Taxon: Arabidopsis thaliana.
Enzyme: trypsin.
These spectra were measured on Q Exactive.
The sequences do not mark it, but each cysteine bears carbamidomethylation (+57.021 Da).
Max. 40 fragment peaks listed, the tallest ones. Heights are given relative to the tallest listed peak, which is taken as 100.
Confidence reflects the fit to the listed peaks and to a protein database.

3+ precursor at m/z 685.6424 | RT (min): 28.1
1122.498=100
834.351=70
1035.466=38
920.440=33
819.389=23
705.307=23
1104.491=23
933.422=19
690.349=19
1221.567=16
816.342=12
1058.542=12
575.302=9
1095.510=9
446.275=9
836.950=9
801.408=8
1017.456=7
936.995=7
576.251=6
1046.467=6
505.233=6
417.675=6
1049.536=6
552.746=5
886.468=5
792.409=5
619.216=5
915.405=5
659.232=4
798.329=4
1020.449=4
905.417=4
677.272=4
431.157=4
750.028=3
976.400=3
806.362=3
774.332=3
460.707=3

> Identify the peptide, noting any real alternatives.
1) SKSSDAEEVSDTEDEWLK 99%

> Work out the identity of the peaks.
417.675 is b8++, 431.157 is internal DEW, 446.275 is y3, 505.233 is b5, 552.746 is y9-H2O++, 690.349 is y5, 705.307 is b7, 816.342 is b8-H2O, 819.389 is y6, 834.351 is b8, 915.405 is b9-H2O, 920.440 is y7, 933.422 is b9, 1017.456 is y8-H2O, 1020.449 is b10, 1035.466 is y8, 1104.491 is y9-H2O, 1122.498 is y9, 1221.567 is y10

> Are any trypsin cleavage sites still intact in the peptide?
Yes, 1; the enzyme did not cut after K2.

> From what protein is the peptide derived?
At5g52960 (MNB8.2, Q9LVV6), residues 62 to 79.

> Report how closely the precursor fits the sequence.
Against the calculated m/z of 685.6394, the error is +4.4 ppm.